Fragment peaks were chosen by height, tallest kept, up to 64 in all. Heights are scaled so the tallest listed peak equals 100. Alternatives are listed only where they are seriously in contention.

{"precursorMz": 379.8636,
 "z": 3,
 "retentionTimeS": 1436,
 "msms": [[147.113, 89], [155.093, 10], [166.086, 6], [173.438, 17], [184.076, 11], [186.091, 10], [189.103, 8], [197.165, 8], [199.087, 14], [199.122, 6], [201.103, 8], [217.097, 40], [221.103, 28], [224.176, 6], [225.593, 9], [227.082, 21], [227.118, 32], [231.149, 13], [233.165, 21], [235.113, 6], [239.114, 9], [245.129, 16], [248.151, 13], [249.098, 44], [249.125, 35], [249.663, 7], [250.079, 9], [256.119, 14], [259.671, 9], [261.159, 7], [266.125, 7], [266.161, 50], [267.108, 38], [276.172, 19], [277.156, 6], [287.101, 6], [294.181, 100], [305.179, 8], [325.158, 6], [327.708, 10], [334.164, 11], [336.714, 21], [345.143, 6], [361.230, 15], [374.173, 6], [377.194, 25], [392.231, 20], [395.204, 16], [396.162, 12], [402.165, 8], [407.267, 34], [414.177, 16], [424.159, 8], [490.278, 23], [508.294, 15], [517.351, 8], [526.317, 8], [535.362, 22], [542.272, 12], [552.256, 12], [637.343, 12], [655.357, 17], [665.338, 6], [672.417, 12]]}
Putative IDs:
* (+42.01)-M(+15.99)FEHKIFK (confidence 0.99)
Elemental formula: C54H80N12O13S; Theoretical neutral mass: 1136.5689 Da; Mass error: +0.1 ppm; Explained intensity: 38%; Cleavages seen: 5 of 7; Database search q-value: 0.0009; Source protein: Polyribonucleotide nucleotidyltransferase (pnp, Q18BI4); Location: 1-8; Species: Clostridioides difficile; Measured neutral mass: 1136.569 Da
Explained peaks: y1 (147.11); y4-NH3^2 (259.67); y2-H2O (276.17); y2-NH3 (277.16); y2 (294.18); y5^2 (336.71); int. EHK-H2O (377.19); y6-H2O^2 (392.23); int. EHK (395.20); b3-CH4SO (402.17); y3 (407.27); int. FEH (414.18); y4-H2O (517.35); int. HKIF (526.32); y4 (535.36); int. FEHK (542.27); y5 (672.42)

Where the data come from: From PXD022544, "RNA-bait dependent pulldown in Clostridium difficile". The sample was taken from Clostridioides difficile 630. Sample conditions: strain: 630; material: cell lysate; extract: RNA-bait pull-down eluate (streptavidin beads). Protease for the digest: trypsin. Run on Orbitrap Fusion, fragmented with HCD.